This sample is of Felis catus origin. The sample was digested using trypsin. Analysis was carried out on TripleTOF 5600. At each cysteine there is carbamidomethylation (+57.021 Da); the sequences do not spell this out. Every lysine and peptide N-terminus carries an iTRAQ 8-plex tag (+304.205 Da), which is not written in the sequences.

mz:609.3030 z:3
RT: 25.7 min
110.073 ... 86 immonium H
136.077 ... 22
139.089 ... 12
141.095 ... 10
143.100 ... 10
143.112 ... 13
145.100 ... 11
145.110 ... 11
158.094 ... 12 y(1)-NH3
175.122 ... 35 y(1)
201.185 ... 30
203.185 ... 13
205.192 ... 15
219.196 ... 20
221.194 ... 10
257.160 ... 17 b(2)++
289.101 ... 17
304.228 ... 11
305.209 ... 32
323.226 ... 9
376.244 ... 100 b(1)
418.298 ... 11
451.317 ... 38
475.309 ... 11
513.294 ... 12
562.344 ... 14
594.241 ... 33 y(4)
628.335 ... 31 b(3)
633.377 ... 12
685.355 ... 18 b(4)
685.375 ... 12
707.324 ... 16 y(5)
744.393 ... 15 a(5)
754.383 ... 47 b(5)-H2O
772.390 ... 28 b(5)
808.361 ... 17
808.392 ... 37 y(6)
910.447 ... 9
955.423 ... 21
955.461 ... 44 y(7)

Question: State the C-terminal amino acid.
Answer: Arginine, symbol R.

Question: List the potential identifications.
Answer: AHDGSVFTLCQMR
ID confidence: 99%

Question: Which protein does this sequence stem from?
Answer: EMAP like 4 (EML4, A0ABI7Z535), residues 532 to 544.